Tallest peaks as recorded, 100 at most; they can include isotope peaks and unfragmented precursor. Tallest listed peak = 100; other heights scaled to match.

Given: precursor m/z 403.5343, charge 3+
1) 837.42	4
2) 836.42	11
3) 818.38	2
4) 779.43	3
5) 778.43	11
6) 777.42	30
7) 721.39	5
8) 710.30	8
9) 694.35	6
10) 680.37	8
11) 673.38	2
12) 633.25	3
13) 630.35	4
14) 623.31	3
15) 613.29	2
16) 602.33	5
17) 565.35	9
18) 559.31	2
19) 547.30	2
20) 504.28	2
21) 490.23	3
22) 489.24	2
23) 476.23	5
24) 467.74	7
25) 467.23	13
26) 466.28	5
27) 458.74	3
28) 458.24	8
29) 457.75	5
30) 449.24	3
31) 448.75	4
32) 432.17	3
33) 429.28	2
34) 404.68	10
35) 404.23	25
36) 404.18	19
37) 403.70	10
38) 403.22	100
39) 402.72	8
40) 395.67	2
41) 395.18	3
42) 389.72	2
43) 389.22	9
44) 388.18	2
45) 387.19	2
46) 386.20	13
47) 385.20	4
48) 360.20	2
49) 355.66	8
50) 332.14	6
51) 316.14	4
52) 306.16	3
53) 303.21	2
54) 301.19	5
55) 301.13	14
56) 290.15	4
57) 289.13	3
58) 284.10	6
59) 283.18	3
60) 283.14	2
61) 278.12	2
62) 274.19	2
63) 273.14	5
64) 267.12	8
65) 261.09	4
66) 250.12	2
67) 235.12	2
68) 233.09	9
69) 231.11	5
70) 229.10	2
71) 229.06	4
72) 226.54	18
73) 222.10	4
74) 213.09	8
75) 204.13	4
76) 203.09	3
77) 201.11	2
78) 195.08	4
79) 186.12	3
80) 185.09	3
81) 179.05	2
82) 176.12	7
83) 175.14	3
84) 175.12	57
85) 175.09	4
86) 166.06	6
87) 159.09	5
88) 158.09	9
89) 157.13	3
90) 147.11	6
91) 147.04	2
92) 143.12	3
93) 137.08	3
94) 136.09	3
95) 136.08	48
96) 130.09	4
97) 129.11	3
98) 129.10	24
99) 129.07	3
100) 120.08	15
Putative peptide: MYHPDVYKR (confident)
Modifications: none
Monoisotopic mass: 1207.5808 Da
Backbone bonds with an ion: 7 of 8
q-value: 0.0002
Source protein: Glycosyltransferase (Ferpe_1848, H9UEF5)
Protein positions: 258-266
Organism: Fervidobacterium pennivorans
Measured neutral mass: 1207.581 Da
Residues the ladder does not order: M1-Y2
Fragment matches: 129.11 is imm. R | 136.08 is imm. Y | 137.08 is imm. Y M+1 | 158.09 is y(1)-NH3 | 175.12 is y(1) | 176.12 is y(1) M+1 | 267.12 is a(2) | 283.18 is y(4)++ | 303.21 is y(2) | 389.22 is y(6)++ | 389.72 is y(6)++ M+1 | 432.17 is b(3) | 448.75 is y(7)-H2O++ | 449.24 is y(7)-NH3++ | 457.75 is y(7)++ | 466.28 is y(3) | 565.35 is y(4) | 680.37 is y(5) | 777.42 is y(6) | 778.43 is y(6) M+1 | 779.43 is y(6) M+2

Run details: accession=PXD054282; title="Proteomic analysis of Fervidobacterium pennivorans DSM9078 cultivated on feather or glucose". Taxonomy: Fervidobacterium pennivorans DSM 9078. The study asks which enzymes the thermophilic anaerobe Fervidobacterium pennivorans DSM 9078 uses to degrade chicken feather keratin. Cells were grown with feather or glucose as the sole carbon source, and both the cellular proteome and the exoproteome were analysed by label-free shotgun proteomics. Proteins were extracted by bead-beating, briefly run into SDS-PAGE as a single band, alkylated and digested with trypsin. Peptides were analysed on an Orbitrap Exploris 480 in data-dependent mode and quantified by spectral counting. Sample details: strain: DSM 9078; genome: CP003260. The peptides come from proteins digested with trypsin. MS used: Orbitrap Exploris 480.